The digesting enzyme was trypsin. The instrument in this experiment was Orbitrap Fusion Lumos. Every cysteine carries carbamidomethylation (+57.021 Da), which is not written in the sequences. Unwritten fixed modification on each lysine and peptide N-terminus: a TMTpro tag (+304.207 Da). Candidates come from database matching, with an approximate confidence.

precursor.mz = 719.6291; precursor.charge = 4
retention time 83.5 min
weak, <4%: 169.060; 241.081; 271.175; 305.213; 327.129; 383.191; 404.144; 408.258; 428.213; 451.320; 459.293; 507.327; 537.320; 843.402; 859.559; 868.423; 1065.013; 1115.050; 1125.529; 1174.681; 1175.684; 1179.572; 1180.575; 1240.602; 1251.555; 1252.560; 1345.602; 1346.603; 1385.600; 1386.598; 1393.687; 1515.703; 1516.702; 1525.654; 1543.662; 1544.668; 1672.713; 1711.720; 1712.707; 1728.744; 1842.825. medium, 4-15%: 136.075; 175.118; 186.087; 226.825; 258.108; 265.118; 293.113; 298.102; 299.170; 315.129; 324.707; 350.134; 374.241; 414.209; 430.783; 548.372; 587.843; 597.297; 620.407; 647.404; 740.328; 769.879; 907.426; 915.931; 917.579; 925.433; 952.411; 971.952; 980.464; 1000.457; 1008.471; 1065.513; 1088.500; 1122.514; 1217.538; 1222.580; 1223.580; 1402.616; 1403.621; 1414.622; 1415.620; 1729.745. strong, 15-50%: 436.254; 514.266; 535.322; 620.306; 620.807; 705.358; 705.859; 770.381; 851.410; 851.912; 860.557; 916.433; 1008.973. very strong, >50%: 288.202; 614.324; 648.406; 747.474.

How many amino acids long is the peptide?
Residues: 23.

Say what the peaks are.
136.075 [Y immonium]; 175.118 [y1]; 186.087 [GQ internal]; 258.108 [QE internal]; 265.118 [EY-28 internal]; 271.175 [y2-17]; 288.202 [y2]; 293.113 [EY internal]; 299.170 [LGQ internal]; 305.213 [tag ion]; 315.129 [GQE internal]; 327.129 [DPN internal]; 350.134 [YEG internal]; 383.191 [GLPD internal]; 408.258 [a1]; 414.209 [DAAR internal]; 428.213 [LGQE internal]; 436.254 [b1]; 507.327 [a2]; 514.266 [y9(2+)]; 535.322 [b2]; 597.297 [y5-17]; 614.324 [y5]; 620.306 [y11(2+)]; 620.407 [a3]; 620.807 [y11(2+)+i]; 648.406 [b3]; 705.358 [y13(2+)]; 705.859 [y13(2+)+i]; 747.474 [b4]; 769.879 [y14(2+)]; 770.381 [y14(2+)+i]; 851.410 [y15(2+)]; 851.912 [y15(2+)+i]; 860.557 [b5]; 868.423 [y7-17]; 907.426 [y16-17(2+)]; 915.931 [y16(2+)]; 916.433 [y16(2+)+i]; 917.579 [b6]; 1008.471 [y18(2+)]; 1008.973 [y18(2+)+i]; 1065.013 [y19(2+)]; 1065.513 [y19(2+)+i]; 1125.529 [y10-17]; 1174.681 [b8]; 1175.684 [b8+i]; 1222.580 [y11-17]; 1223.580 [y11-17+i]

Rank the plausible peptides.
MVLVLGQEYEGLPDAARDPNDLR (99%)

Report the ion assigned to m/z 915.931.
The peak at m/z 915.931 is y16(2+): the last 16 residues (EYEGLPDAARDPNDLR), charge 2+.

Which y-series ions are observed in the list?
y1, y2, y5, y9, y11, y13, y14, y15, y16, y18 and y19.

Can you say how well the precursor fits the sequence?
Error +0.1 ppm vs. calculated m/z 719.6290.

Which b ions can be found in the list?
b1, b2, b3, b4, b5, b6 and b8.